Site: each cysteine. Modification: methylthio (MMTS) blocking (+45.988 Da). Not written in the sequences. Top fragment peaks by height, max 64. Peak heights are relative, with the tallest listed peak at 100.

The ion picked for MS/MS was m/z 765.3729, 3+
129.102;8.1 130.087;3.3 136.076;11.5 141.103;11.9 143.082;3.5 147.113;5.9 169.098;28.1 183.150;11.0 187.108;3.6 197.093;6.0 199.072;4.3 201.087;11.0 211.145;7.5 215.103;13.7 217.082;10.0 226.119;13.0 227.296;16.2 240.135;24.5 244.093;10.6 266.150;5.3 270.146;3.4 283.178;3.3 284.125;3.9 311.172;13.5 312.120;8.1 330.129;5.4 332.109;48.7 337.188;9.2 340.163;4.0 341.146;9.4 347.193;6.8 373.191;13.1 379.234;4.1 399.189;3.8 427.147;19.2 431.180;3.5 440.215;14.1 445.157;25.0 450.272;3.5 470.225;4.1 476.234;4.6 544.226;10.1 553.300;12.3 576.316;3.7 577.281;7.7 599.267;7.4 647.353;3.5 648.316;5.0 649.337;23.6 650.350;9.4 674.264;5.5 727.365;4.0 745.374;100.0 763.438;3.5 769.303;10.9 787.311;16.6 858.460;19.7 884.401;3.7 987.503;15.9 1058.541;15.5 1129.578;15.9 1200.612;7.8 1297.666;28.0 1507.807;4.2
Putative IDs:
1. [+42.0106]-ATDDVNEPLPAAAELPATEAEK (very high, 99%)
PTMs: acetylation on the N-terminus
Mass error: +0.3 ppm
Matched intensity: 87%
Backbone bonds with an ion: 17 of 21
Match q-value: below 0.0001
Protein: Eukaryotic translation initiation factor isoform 4E (EIF(ISO)4E, O04663)
Protein positions: 2-23
Organism: Arabidopsis thaliana
Peak annotations: 129.102 y1-H2O, 130.087 y1-NH3, 141.103 internal PA-CO, 143.082 internal AA, 147.113 y1, 169.098 internal PA, 183.150 internal PL-CO, 187.108 a2, 197.093 b2-H2O, 199.072 internal TD-H2O, 201.087 internal AE, 211.145 internal PL, 215.103 b2, 217.082 internal TD, 240.135 internal PAA, 244.093 internal NE, 270.146 internal PAT, 311.172 internal PAAA, 312.120 b3-H2O, 330.129 b3, 332.109 internal TDD, 341.146 internal NEP, 347.193 y3, 373.191 y7++, 379.234 internal PLPA, 399.189 internal PATE, 427.147 b4-H2O, 431.180 internal TDDV, 440.215 internal VNEP, 445.157 b4, 450.272 internal PLPAA, 470.225 internal PATEA, 476.234 y4, 544.226 b5, 553.300 internal PAAAEL, 577.281 y5, 599.267 internal PATEAE, 648.316 y6, 649.337 y13++, 727.365 y7-H2O, 745.374 y7, 769.303 b7-H2O, 787.311 b7, 858.460 y8, 987.503 y9, 1058.541 y10, 1129.578 y11, 1200.612 y12, 1297.666 y13, 1507.807 y15

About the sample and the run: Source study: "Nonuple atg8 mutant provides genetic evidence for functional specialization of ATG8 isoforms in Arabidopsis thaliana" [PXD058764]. Material from Arabidopsis thaliana was analysed. The sample: strain: Col-0; material: seedlings, 7-day-old; extract: streptavidin pull-down of biotinylated proteins, on-bead trypsin digest. Peptides were produced with trypsin as the protease. Run on Orbitrap Exploris 480, fragmented with HCD.